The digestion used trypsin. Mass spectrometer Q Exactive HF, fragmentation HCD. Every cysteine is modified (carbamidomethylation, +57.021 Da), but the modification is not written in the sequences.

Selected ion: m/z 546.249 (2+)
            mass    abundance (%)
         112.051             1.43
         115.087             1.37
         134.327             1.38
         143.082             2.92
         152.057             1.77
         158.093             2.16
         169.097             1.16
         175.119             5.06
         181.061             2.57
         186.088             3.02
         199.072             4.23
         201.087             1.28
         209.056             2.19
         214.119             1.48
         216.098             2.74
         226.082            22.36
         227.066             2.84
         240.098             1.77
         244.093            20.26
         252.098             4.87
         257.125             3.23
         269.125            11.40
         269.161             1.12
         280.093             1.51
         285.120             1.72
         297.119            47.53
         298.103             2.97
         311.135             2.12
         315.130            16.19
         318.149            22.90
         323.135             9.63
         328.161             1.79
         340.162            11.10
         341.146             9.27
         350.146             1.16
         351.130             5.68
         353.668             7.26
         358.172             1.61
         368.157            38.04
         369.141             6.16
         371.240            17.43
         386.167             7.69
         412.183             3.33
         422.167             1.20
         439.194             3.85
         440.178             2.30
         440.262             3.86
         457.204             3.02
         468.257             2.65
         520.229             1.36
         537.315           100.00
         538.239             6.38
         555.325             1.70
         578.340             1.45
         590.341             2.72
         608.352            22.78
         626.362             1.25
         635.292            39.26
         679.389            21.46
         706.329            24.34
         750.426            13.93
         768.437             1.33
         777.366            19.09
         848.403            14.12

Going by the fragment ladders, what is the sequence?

The 2+ precursor ion, m/z 546.249, has neutral mass 1090.483 Da.

y series, read from the C-terminus, starting from water plus a proton (19.018):
y1 175.119: +156.101 = R
y3 371.240: +196.121 = a gap, perhaps P + V
y4 538.239: +166.999 = S(+79.97)
y5 635.292: +97.053 = P
y6 706.329: +71.037 = A
y7 777.366: +71.037 = A
y8 848.403: +71.037 = A
Remaining mass between the last y ion and MH+: 243.09 = a gap, perhaps D + Q, or E + N, or G + W

For the b series, read from the N-terminus and start from a proton (1.007):
b2 244.093: +243.086 = a gap, perhaps D + Q, or E + N, or G + W
b3 315.130: +71.037 = A
b4 386.167: +71.037 = A
b5 457.204: +71.037 = A

Reading, N- to C-terminus: [gap 243.086]AAAPS[+79.9663][gap 196.121]R (unresolved stretches are given as masses).

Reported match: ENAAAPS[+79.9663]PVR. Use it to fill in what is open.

EN accounts for the 243.086 gap (calc. 243.086).
PV accounts for the 196.121 gap (calc. 196.121).
Calculated mass 1090.481 Da; observed 1090.483 Da.

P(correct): 0.99
Ions assigned: y1 175.119, y3 371.240, y4 538.239, y5 635.292, y5^2 318.149, y6 706.329, y6^2 353.668, y7 777.366, y8 848.403, b2 244.093, b3 315.130, b4 386.167, b5 457.204, y1-NH3 158.093, y4-H3PO4 440.262, y4-H2O 520.229, y5-H3PO4 537.315, y5-H3PO4^2 269.161, y6-H3PO4 608.352, y7-H3PO4 679.389, y8-H3PO4 750.426, b2-H2O 226.082, b2-NH3 227.066, b3-H2O 297.119, b3-NH3 298.103, b4-H2O 368.157, b4-NH3 369.141, b5-H2O 439.194, b5-NH3 440.178, a2 216.098, a4 358.172, internal AA-CO 115.087, internal AA 143.082, internal AP 169.097, internal NA 186.088, internal AAA 214.119, internal NAA 257.125, internal NAAA 328.161